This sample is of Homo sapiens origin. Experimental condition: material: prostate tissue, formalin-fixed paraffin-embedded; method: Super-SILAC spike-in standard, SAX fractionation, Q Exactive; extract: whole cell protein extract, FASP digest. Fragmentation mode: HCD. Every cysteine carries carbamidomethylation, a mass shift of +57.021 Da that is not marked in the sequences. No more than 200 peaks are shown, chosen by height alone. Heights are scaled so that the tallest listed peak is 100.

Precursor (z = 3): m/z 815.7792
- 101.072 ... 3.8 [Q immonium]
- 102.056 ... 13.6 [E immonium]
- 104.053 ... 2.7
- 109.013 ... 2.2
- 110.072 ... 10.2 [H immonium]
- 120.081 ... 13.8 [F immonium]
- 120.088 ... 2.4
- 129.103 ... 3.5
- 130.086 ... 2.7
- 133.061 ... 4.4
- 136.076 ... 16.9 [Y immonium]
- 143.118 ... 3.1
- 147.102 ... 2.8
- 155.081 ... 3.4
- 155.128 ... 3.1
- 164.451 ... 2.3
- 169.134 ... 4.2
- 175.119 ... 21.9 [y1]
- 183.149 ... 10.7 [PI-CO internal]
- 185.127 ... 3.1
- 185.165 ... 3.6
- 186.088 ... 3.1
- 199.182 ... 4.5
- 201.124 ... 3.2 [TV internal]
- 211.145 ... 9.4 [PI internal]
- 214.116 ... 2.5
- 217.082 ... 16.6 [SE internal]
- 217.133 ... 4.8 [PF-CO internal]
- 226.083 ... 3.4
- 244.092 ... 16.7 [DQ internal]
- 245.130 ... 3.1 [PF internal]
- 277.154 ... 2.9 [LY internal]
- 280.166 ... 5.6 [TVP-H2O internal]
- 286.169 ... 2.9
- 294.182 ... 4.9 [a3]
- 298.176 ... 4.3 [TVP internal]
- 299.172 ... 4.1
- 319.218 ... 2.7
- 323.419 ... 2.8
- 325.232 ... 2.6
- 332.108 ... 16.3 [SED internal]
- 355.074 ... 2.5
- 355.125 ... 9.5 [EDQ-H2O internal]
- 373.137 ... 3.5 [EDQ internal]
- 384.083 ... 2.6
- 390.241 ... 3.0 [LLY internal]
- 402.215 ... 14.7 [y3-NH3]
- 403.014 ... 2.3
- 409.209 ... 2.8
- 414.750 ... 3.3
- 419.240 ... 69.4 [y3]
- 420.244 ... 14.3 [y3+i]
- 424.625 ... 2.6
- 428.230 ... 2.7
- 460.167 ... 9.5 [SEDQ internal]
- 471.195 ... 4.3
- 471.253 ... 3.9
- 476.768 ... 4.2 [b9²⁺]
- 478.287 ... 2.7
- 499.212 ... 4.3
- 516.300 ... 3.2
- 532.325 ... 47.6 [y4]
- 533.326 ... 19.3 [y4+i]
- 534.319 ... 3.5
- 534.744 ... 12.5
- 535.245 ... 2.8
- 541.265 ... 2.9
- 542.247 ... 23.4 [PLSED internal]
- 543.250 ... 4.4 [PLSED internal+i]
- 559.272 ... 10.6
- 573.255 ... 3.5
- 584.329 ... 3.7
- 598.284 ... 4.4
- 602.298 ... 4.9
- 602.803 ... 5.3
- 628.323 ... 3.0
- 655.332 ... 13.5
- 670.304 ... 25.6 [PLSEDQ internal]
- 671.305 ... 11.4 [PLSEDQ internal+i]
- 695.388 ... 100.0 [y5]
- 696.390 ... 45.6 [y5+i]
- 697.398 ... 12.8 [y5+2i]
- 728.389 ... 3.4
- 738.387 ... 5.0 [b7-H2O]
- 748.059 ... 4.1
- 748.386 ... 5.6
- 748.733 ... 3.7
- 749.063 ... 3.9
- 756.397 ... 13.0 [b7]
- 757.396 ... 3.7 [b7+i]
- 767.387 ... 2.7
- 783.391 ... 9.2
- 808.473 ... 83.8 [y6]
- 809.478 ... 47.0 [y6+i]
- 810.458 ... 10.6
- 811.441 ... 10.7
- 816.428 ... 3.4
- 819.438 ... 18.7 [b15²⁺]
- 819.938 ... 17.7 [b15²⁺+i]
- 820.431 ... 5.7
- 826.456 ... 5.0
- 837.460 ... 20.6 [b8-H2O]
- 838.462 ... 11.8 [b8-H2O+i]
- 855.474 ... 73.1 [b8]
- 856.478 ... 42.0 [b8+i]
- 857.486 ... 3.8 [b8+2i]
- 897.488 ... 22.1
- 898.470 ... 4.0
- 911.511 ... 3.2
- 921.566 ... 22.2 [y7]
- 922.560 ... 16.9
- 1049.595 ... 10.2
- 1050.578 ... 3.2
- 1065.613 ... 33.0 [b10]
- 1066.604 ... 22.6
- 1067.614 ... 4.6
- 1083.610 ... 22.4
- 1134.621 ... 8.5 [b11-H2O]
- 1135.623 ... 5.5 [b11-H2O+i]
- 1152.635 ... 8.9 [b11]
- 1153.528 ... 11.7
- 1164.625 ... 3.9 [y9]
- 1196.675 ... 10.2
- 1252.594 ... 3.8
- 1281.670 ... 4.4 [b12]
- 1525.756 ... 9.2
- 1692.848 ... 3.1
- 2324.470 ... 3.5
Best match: (pyro)-QPIPVHTVPLSEDQLLYLPFR
Reliability: 99%
Calculated monoisotopic mass: 2444.3104 Da
Intensity explained: 72%
Backbone bonds with an ion: 12 of 20
Source protein: Prostatic acid phosphatase (ACP3, P15309)
Location: 139-159
Organism: Homo sapiens